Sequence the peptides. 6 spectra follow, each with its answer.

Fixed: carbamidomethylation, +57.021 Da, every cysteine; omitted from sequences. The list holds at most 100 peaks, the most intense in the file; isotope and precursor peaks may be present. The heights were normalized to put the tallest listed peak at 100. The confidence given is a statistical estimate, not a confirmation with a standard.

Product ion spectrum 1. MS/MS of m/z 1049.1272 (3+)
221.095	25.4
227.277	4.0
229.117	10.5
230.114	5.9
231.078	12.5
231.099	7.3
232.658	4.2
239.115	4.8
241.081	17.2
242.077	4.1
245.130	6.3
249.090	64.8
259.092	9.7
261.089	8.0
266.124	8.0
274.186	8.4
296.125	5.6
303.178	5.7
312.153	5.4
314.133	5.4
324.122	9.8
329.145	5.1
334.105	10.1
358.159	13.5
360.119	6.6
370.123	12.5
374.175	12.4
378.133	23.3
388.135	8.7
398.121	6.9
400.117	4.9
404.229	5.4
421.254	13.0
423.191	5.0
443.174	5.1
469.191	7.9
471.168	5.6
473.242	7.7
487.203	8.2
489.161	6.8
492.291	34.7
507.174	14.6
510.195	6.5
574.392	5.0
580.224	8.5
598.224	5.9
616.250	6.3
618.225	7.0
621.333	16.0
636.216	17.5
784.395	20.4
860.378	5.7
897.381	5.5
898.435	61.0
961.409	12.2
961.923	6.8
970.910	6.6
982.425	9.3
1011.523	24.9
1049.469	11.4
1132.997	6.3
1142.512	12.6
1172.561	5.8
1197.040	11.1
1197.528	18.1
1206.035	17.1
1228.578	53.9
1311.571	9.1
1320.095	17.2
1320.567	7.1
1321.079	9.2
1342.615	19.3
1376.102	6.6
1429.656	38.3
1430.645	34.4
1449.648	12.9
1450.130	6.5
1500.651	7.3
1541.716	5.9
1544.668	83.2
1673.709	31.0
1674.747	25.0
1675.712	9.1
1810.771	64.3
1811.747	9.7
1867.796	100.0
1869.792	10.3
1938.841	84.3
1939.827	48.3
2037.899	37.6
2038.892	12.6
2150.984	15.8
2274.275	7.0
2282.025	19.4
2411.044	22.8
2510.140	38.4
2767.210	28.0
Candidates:
- M(+15.99)TEEEVEMLVAGHEDSNGCINYEAFVR	0.99
Calculated monoisotopic mass: 3144.3475 Da; From protein: Myosin light polypeptide 6 (rCG_42490, A6KSE2); Precursor neutral mass: 3144.360 Da
Fragment annotation:
274.186,y(2)
421.254,y(3)
492.291,y(4)
621.333,y(5)
784.395,y(6)
898.435,y(7)
1011.523,y(8)
1228.578,y(10)
1342.615,y(11)
1429.656,y(12)
1544.668,y(13)
1673.709,y(14)
1810.771,y(15)
1867.796,y(16)
1938.841,y(17)
2037.899,y(18)
2150.984,y(19)
2282.025,y(20)
1206.035,y(21) 2+
2510.140,y(22)
1320.095,y(23) 2+
249.090,b(2)
378.133,b(3)
507.174,b(4)
636.216,b(5)
404.229,y(3)-NH3
897.381,y(15)-NH3 2+
961.409,y(17)-NH3 2+
1132.997,y(20)-NH3 2+
1197.040,y(21)-H2O 2+
1197.528,y(21)-NH3 2+
1311.571,y(23)-NH3 2+
1376.102,y(24)-NH3 2+
231.078,b(2)-H2O
314.133,b(3)-CH4SO
360.119,b(3)-H2O
443.174,b(4)-CH4SO
489.161,b(4)-H2O
221.095,a(2)
229.117,int(EV)
231.099,int(TE)
241.081,int(EE-H2O)
245.130,int(ML)
259.092,int(EE)
261.089,int(EM)
266.124,int(AGH)
358.159,int(EEV)
370.123,int(EEE-H2O)
374.175,int(EML)
388.135,int(EEE)
473.242,int(VEML)
487.203,int(EEEV)
2038.892,y(18) isotope

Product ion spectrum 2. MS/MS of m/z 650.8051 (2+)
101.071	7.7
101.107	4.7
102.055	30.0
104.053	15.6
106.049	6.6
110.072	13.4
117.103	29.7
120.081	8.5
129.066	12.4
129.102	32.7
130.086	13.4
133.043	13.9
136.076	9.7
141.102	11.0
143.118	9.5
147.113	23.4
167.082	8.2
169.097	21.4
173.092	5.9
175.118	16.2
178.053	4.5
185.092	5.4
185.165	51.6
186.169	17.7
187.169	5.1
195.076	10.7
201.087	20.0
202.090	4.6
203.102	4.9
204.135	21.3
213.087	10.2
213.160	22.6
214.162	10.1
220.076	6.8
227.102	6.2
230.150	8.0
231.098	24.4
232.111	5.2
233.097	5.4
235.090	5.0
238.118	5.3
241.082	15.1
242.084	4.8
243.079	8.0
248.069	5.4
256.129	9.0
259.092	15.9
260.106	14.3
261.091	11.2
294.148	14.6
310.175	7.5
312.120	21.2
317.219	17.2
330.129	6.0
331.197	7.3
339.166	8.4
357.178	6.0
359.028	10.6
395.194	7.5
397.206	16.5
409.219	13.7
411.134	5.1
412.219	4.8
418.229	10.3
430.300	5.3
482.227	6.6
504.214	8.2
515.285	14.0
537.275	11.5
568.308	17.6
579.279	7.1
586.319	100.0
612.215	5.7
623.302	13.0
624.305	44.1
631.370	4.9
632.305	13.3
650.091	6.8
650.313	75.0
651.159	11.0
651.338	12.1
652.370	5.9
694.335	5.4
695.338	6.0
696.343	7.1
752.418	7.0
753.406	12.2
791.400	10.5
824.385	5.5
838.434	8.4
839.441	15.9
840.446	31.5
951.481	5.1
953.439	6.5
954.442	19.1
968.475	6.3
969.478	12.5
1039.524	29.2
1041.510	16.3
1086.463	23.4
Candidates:
- VCSYCNSILGK	0.90
Calculated monoisotopic mass: 1299.5951 Da; Precursor neutral mass: 1299.596 Da
Fragment annotation:
147.113,y(1)
204.135,y(2)
317.219,y(3)
430.300,y(4)
631.370,y(6)
791.400,y(7)
1041.510,y(9)
260.106,b(2)
129.102,y(1)-H2O
130.086,y(1)-NH3
232.111,a(2)
101.107,Imm-K
133.043,Imm-C(cam)
136.076,Imm-Y

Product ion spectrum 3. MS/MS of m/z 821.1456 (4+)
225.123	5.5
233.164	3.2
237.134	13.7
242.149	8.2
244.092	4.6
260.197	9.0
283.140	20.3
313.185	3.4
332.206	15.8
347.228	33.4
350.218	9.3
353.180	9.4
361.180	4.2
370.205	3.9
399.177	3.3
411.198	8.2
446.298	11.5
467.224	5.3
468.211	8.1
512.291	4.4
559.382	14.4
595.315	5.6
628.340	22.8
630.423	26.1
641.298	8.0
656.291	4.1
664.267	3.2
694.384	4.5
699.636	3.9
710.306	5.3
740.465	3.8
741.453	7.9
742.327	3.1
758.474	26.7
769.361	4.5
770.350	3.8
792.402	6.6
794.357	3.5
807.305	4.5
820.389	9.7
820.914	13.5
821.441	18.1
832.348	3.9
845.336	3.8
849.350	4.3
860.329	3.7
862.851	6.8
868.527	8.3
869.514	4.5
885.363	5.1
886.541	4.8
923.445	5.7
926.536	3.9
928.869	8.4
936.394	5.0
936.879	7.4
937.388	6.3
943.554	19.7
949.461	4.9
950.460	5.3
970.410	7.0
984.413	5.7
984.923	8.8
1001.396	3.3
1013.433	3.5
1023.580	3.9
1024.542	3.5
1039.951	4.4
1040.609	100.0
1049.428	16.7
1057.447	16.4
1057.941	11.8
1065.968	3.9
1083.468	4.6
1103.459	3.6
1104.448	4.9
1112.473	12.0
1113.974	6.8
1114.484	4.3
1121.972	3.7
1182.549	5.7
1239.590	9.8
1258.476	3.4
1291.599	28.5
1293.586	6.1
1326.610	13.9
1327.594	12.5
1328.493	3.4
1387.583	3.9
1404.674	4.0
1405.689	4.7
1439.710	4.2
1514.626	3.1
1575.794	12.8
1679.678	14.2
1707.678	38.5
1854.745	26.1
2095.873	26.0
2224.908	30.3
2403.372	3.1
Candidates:
- QLQDQDKDEEDEGGHFLEQPGQQALVSLK	0.99
Calculated monoisotopic mass: 3280.5484 Da; From protein: Lymphocyte-specific protein 1 (Lsp1, A0A8I5ZYW3); Precursor neutral mass: 3280.553 Da
Fragment annotation:
260.197,y(2)
347.228,y(3)
446.298,y(4)
559.382,y(5)
630.423,y(6)
758.474,y(7)
886.541,y(8)
943.554,y(9)
1040.609,y(10)
242.149,b(2)
370.205,b(3)
862.851,b(15) 2+
936.394,b(16) 2+
1057.447,b(18) 2+
740.465,y(7)-H2O
741.453,y(7)-NH3
868.527,y(8)-H2O
869.514,y(8)-NH3
926.536,y(9)-NH3
1023.580,y(10)-NH3
512.291,y(10)-NH3 2+
1326.610,y(24)-NH3 2+
225.123,b(2)-NH3
353.180,b(3)-NH3
467.224,b(4)-H2O
468.211,b(4)-NH3
710.306,b(6)-H2O
1083.468,b(9)-NH3
664.267,b(11)-NH3 2+
1707.678,b(15)-NH3
1854.745,b(16)-NH3
984.413,b(17)-NH3 2+
2095.873,b(18)-H2O
2224.908,b(19)-NH3
1112.473,b(19)-H2O 2+
244.092,int(QD)
283.140,int(QPG)
313.185,int(QAL)
399.177,int(GGHF)
411.198,int(QPGQ)
595.315,int(PGQQAL)
984.923,b(17)-NH3 2+ isotope
1057.941,b(18) 2+ isotope

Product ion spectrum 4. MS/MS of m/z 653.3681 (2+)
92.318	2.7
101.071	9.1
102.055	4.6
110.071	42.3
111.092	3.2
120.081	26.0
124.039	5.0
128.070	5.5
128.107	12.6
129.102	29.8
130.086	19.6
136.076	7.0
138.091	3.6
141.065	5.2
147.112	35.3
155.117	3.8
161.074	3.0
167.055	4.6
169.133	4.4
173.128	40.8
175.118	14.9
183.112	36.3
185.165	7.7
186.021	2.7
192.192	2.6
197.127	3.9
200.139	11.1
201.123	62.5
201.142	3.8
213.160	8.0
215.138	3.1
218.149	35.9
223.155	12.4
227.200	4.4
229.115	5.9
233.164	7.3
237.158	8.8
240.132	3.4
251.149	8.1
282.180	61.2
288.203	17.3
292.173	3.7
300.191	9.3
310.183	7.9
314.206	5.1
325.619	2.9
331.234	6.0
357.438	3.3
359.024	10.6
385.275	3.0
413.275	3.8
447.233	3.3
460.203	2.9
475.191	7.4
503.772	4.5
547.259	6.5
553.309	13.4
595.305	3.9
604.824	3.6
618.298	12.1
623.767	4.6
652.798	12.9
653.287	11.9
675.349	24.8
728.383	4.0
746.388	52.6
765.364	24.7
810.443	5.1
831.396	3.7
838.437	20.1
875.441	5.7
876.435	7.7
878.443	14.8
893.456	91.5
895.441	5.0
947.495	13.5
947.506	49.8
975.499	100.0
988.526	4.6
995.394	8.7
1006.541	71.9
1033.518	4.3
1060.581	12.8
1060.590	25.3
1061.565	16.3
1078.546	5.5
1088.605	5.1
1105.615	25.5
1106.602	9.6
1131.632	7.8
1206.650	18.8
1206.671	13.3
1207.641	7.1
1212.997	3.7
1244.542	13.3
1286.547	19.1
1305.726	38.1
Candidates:
- TVVLTSRSTWR	0.90
Calculated monoisotopic mass: 1304.7201 Da; From protein: T-lymphocyte activation antigen CD86 (Cd86, A6IRC2); Precursor neutral mass: 1304.722 Da
Fragment annotation:
175.118,y(1)
893.456,y(7)
447.233,y(7) 2+
1006.541,y(8)
503.772,y(8) 2+
1105.615,y(9)
553.309,y(9) 2+
201.123,b(2)
300.191,b(3)
413.275,b(4)
875.441,y(7)-H2O
876.435,y(7)-NH3
988.526,y(8)-H2O
183.112,b(2)-H2O
282.180,b(3)-H2O
173.128,a(2)
1305.726,prec
314.206,int(VLT)

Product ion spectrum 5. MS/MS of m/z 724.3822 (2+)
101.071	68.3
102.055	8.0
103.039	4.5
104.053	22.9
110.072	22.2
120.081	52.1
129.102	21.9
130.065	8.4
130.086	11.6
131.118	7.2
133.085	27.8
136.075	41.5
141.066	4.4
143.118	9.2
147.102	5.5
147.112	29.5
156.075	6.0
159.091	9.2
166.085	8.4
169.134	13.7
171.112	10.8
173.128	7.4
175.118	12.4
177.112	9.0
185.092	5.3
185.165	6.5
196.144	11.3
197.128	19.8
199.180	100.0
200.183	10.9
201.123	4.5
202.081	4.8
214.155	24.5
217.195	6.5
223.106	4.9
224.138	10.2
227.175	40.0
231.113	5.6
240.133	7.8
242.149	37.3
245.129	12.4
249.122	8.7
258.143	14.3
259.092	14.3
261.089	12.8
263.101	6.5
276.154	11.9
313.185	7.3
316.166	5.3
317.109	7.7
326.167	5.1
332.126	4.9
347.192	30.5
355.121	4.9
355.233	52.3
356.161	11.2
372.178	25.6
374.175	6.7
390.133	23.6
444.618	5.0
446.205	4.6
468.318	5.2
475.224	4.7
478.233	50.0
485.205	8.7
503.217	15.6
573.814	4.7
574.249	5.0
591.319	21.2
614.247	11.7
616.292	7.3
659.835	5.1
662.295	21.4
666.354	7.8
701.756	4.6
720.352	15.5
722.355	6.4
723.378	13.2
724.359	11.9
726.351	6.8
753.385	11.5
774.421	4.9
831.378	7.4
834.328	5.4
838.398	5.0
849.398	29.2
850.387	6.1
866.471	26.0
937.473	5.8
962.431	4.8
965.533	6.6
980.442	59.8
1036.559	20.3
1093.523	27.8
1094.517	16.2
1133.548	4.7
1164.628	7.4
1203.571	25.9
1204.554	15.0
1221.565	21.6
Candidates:
- LIQLMEEIMAEK	0.99
Calculated monoisotopic mass: 1446.7462 Da; From protein: RNA helicase (Ddx17, A6HSS3); Precursor neutral mass: 1446.750 Da
Fragment annotation:
147.112,y(1)
276.154,y(2)
347.192,y(3)
478.233,y(4)
591.319,y(5)
720.352,y(6)
849.398,y(7)
980.442,y(8)
1093.523,y(9)
227.175,b(2)
355.233,b(3)
468.318,b(4)
129.102,y(1)-H2O
130.086,y(1)-NH3
258.143,y(2)-H2O
962.431,y(8)-H2O
1203.571,y(10)-H2O
1204.554,y(10)-NH3
199.180,a(2)
316.166,int(IMA)
332.126,int(MAE)
356.161,int(LME-H2O)
372.178,int(EEI)
374.175,int(LME)
390.133,int(MEE)
503.217,int(LMEE)
101.071,Imm-Q
102.055,Imm-E
104.053,Imm-M
200.183,a(2) isotope
1094.517,y(9) isotope

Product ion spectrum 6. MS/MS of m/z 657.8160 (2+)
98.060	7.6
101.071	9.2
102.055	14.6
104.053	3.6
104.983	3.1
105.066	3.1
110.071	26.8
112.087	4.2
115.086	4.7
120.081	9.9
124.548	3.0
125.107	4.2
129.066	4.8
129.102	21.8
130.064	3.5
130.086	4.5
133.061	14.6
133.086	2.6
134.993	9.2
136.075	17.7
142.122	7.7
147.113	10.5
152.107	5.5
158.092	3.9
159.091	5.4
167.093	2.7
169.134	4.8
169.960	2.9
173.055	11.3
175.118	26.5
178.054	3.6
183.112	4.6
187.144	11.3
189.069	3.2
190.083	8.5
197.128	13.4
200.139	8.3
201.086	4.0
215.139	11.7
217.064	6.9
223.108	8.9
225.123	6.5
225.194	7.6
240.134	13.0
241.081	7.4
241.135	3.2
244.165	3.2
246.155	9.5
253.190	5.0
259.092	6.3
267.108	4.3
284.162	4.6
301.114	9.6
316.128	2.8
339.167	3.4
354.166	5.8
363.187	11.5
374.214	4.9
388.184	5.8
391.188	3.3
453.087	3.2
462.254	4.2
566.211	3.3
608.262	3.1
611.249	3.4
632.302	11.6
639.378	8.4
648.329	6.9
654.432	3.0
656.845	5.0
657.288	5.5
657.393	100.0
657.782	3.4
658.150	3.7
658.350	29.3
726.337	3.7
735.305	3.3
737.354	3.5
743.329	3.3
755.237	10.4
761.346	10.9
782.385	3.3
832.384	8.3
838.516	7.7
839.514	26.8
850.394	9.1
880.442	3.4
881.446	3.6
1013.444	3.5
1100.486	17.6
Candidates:
- LTSYSDWVSEK	0.99
Calculated monoisotopic mass: 1313.6139 Da; From protein: Dystonin (Dst, A0A8I5ZQD4); Precursor neutral mass: 1313.617 Da
Fragment annotation:
147.113,y(1)
363.187,y(3)
462.254,y(4)
648.329,y(5)
850.394,y(7)
1013.444,y(8)
1100.486,y(9)
215.139,b(2)
129.102,y(1)-H2O
130.086,y(1)-NH3
832.384,y(7)-H2O
197.128,b(2)-H2O
284.162,b(3)-H2O
187.144,a(2)
102.055,Imm-E
136.075,Imm-Y
159.091,Imm-W

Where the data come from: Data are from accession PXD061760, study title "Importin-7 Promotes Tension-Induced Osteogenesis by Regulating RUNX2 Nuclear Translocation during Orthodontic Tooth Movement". Sample species: Rattus norvegicus. The study asks how the nuclear transport receptor importin-7 (IPO7) promotes tension-induced osteogenesis during orthodontic tooth movement. Rat bone marrow mesenchymal stem cells (BMSCs) under cyclic tensile strain were lysed, IPO7 was immunoprecipitated with an IgG control, and the co-precipitated proteins were identified by LC-MS/MS. Digestion of the proteins employed trypsin. Spectra were acquired on Q Exactive. Fragment peaks have been charge-reduced to 1+ wherever their charge could be determined.